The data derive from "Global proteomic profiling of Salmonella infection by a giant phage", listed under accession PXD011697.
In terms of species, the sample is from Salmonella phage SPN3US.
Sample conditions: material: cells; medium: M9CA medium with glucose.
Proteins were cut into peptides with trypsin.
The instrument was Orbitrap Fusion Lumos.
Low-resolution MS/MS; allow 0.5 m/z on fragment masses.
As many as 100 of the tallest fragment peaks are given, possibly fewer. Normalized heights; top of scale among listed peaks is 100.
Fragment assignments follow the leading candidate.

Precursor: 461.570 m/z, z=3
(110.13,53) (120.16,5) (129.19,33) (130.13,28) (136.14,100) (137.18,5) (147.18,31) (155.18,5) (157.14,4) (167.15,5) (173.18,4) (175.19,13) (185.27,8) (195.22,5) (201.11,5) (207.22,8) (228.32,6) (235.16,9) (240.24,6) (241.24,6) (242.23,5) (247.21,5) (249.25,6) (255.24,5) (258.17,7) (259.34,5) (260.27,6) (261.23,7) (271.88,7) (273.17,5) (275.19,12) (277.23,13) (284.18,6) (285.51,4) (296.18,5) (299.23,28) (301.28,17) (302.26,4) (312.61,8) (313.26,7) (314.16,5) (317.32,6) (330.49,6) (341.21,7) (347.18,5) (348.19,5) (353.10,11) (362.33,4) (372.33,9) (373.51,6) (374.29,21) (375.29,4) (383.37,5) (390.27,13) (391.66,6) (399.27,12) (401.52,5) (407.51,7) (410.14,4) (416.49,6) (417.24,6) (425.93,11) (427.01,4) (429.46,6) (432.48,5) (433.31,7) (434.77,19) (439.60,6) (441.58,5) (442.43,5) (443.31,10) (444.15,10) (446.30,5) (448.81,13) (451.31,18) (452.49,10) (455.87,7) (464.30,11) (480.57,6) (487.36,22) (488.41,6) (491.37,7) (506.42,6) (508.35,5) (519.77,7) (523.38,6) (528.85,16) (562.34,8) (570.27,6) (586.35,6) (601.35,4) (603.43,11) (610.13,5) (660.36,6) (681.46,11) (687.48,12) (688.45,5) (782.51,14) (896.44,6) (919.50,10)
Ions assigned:
110.13	H immonium
129.19	y1-H2O
136.14	Y immonium
147.18	y1
260.27	y2
299.23	a2 or y3-H2O
317.32	y3
341.21	y7²⁺
353.10	y10³⁺
374.29	y4
375.29	y4 iso1
448.81	b7²⁺
451.31	y9-H2O²⁺
464.30	b3
487.36	y5
488.41	y5 iso1
528.85	y10²⁺
562.34	b10²⁺
681.46	y7
782.51	y8
896.44	b7
919.50	y9
Peptide: YYHHTGHIGGIK (high)
Formula: C64H91N19O16; Calculated mass: 1381.6891 Da; Cleavages seen: 9 of 11; Measured neutral mass: 1381.688 Da; Stretches of unproven order: G6-H7